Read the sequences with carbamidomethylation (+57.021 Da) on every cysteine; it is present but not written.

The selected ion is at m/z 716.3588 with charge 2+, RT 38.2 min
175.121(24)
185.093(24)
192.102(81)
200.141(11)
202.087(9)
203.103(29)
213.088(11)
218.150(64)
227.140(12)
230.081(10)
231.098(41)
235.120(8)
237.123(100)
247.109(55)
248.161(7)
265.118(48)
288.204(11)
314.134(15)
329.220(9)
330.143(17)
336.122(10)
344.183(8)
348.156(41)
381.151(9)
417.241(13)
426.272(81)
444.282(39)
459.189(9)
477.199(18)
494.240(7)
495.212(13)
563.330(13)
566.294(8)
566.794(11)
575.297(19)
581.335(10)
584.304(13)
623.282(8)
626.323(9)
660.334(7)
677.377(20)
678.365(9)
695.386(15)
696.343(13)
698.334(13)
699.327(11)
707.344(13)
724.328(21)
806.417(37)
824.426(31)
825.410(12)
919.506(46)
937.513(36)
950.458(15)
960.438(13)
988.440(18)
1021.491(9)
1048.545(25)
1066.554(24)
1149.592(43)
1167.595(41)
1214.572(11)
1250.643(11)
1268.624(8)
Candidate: YTTELENHP(ox)LAK
Chance of being right: 75%
Fragment matches:
- 218.150: y2
- 444.282: y4
- 581.335: y5
- 695.386: y6
- 824.426: y7
- 937.513: y8
- 1066.554: y9
- 1167.595: y10
- 584.304: y10++
- 265.118: b2
- 495.212: b4
- 988.440: b8
- 1214.572: b10
- 200.141: y2-H2O
- 426.272: y4-H2O
- 678.365: y6-NH3
- 806.417: y7-H2O
- 919.506: y8-H2O
- 1048.545: y9-H2O
- 1149.592: y10-H2O
- 575.297: y10-H2O++
- 1250.643: y11-H2O
- 626.323: y11-NH3++
- 247.109: b2-H2O
- 348.156: b3-H2O
- 477.199: b4-H2O
- 237.123: a2
- 960.438: a8
- 185.093: int TT-H2O
- 203.103: int TT
- 213.088: int TE-H2O
- 227.140: int P(ox)L
- 231.098: int TE
- 344.183: int TEL
- 381.151: int ENH
- 494.240: int LENH

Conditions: Sample from Bombyx mori. The sample: material: whole animal; time: egg, freshly laid (white); stage: egg. Protease: trypsin. The instrument was Orbitrap Exploris 480, and the fragmentation method was HCD.